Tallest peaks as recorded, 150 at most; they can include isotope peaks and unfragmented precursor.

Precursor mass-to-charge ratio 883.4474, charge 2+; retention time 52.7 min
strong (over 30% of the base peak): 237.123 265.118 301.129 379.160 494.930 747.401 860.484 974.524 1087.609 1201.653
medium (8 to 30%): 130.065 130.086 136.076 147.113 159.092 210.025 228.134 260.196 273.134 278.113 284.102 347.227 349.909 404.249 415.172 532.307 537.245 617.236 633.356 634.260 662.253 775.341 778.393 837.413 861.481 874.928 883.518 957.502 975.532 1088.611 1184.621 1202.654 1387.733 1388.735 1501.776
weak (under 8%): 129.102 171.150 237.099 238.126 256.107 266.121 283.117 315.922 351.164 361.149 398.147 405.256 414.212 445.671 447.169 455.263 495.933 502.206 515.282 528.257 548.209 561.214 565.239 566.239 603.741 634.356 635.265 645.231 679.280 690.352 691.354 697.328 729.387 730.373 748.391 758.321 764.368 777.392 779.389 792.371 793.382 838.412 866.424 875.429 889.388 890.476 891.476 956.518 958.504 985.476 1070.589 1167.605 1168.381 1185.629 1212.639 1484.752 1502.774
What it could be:
- TYNWNLNLNTQGSIK, probability 0.99
Mods: none; Theoretical neutral mass: 1764.8795 Da; Precursor error: +0.4 ppm; Bond coverage: 13 of 14; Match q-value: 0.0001; Source protein: Tricalbin-3 (TCB3, Q03640); Position in protein: 1229-1243; Taxon: Saccharomyces cerevisiae
Peak labels: y(1)+ at 147.113 | y(2)+ at 260.196 | y(3)+ at 347.227 | y(4)+ at 404.249 | y(5)+ at 532.307 | y(6)+ at 633.356 | y(7)+ at 747.401 | y(8)+ at 860.484 | y(9)+ at 974.524 | y(10)+ at 1087.609 | y(11)+ at 1201.653 | y(12)+ at 1387.733 | y(13)+ at 1501.776 | b(2)+ at 265.118 | b(3)+ at 379.160 | b(4)+ at 565.239 | b(5)+ at 679.280 | b(6)+ at 792.371 | y(1)-H2O+ at 129.102 | y(1)-NH3+ at 130.086 | y(5)-NH3+ at 515.282 | y(7)-H2O+ at 729.387 | y(7)-NH3+ at 730.373 | y(9)-H2O+ at 956.518 | y(9)-NH3+ at 957.502 | y(10)-NH3+ at 1070.589 | y(11)-NH3+ at 1184.621 | y(13)-NH3+ at 1484.752 | b(3)-H2O+ at 361.149 | b(4)-NH3+ at 548.209 | b(5)-NH3+ at 662.253 | b(6)-NH3+ at 775.341 | b(7)-NH3+ at 889.388 | a(2)+ at 237.123 | a(3)+ at 351.164 | a(4)+ at 537.245 | a(6)+ at 764.368 | p-NH3++ at 874.928 | NL internal at 228.134 | NW-CO internal at 273.134 | YN internal at 278.113 | NW internal at 301.129 | WNL internal at 414.212 | NWN internal at 415.172 | NLNL internal at 455.263 | NWNL internal at 528.257 | imm(Y) at 136.076 | imm(W) at 159.092 | a(2)+ iso1 at 238.126 | b(2)+ iso1 at 266.121 | y(4)+ iso1 at 405.256 | b(4)+ iso1 at 566.239 | y(6)+ iso1 at 634.356 | y(8)+ iso1 at 861.481 | p-NH3++ iso1 at 875.429 | y(9)-NH3+ iso1 at 958.504 | y(9)+ iso1 at 975.532 | y(10)+ iso1 at 1088.611 | y(11)-NH3+ iso1 at 1185.629 | y(11)+ iso1 at 1202.654 | y(12)+ iso1 at 1388.735 | y(13)+ iso1 at 1502.774

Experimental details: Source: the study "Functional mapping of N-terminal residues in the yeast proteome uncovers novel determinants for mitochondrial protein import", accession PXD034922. Species of origin: Saccharomyces cerevisiae. Recorded for this sample: strain: BY4741; material: cells; genotype: ARD1-protein A tagged; treatment: bait Ard1p (NatA); extract: IgG affinity purification of translating ribosomes (sel-TRAP). Cleavage enzyme: trypsin. How were the spectra acquired? On Q Exactive, using HCD.